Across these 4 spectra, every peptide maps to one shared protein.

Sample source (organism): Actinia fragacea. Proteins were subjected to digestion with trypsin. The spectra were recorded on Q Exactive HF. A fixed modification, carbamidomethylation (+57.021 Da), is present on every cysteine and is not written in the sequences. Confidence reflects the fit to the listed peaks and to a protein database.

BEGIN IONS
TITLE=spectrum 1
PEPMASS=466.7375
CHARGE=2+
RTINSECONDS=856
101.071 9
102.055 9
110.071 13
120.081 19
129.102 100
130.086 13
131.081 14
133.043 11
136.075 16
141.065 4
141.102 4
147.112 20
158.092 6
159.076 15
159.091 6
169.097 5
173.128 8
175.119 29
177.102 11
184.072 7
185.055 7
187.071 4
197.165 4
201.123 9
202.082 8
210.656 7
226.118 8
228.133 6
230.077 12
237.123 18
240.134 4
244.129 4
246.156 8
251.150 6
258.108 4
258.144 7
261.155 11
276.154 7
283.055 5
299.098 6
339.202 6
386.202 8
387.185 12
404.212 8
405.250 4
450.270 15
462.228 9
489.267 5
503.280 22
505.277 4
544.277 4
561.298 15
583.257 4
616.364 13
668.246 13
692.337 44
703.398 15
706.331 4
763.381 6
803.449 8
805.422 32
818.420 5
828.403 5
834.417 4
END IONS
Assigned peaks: y1-H2O 129.10, y4 503.28, y1 147.11, y6 703.40, y1-NH3 130.09, y5 616.36, b2 230.08, y3-NH3 387.19, E immonium 102.06, Q immonium 101.07, a2 202.08, y3-H2O 386.20, y3 404.21, y2 276.15, y2-H2O 258.14, b3-H2O 299.10, y7 818.42
Match: NDSLVQEK, probability 0.99
Probable second peptide in the scan: KLMVSEAR (2+, m/z 467.26): y1 175.12, y2 246.16, y4 462.23, y5 561.30, y6 692.34, y7 805.42

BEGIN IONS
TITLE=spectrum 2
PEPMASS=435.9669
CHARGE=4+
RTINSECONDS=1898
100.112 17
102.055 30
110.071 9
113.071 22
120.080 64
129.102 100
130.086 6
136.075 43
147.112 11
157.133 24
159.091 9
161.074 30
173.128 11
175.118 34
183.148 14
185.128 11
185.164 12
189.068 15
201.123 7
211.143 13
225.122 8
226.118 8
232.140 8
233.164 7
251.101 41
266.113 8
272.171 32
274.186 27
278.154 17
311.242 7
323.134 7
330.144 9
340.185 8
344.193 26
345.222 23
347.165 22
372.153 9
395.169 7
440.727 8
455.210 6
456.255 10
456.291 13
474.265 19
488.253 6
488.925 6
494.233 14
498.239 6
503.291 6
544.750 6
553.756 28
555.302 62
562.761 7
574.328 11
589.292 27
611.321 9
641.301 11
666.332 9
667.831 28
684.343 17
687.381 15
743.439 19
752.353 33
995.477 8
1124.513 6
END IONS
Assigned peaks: Y immonium 136.08, a2 251.10, y1 175.12, y6 752.35, E immonium 102.06, y9-H2O++ 553.76, y11++ 667.83, y2 274.19, y5 589.29, y3 345.22, y4 474.27, y4-H2O 456.26, y7++ 440.73, y8 995.48, internal PLE 340.19, y9++ 562.76, internal PLED 455.21, y12+++ 488.25, y9 1124.51, y8++ 498.24
Match: DYKPLEDKYDEAVR, probability 0.99

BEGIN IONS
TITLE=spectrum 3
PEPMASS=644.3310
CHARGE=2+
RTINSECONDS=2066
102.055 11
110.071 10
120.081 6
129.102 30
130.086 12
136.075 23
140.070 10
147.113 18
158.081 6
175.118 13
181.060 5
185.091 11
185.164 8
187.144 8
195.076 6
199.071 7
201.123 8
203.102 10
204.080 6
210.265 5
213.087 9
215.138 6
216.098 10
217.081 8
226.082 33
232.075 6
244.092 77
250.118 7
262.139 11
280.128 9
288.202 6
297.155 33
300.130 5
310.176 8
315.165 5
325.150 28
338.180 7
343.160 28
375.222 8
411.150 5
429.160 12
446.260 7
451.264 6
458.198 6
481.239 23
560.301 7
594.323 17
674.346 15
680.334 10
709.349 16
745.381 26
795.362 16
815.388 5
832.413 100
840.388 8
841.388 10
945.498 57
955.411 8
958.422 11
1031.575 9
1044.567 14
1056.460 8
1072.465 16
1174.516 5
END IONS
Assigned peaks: y8 832.41, b2 244.09, y9 945.50, b2-H2O 226.08, y1-H2O 129.10, b3 343.16, b3-H2O 325.15, y7 745.38, y1 147.11, y6 674.35, y10 1044.57, y1-NH3 130.09, y2 262.14, a1 102.06, a2 216.10, y3 375.22, internal LS 201.12, y4 446.26, y5 560.30, a3 315.17, internal ANN 300.13, y8-NH3 815.39
Match: ENVLSANNALDK, probability 0.99

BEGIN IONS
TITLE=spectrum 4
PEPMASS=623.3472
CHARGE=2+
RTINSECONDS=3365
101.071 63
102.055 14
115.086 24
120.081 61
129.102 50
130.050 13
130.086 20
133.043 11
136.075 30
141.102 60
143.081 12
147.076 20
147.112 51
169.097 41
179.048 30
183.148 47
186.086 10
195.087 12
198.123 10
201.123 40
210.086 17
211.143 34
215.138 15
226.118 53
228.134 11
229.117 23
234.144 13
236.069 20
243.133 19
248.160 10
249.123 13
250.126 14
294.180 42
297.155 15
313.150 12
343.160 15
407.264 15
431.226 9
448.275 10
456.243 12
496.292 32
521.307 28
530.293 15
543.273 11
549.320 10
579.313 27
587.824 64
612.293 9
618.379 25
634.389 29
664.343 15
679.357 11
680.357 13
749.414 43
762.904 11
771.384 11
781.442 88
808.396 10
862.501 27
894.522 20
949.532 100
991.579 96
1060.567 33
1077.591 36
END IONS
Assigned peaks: y8 949.53, y10++ 587.82, Q immonium 101.07, F immonium 120.08, a2 141.10, internal PQ 226.12, y1 147.11, y1-H2O 129.10, y6 749.41, y2 294.18, b2 169.10, internal SI 201.12, y9 1077.59, y9-NH3 1060.57, y5 634.39, y4 521.31, y10-NH3++ 579.31, y7 862.50, internal ID 229.12, y1-NH3 130.09, y9-H2O++ 530.29, b3 297.16, internal DIN 343.16, y3 407.26, internal PQS 313.15, internal IDIN 456.24, internal IN 228.13, internal PQ-CO 198.12, b6 612.29
Match: APQSIDINIFK, probability 0.99

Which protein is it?
Major antigen-like (LOC116302483, A0A6P8IMP2, Actinia tenebrosa).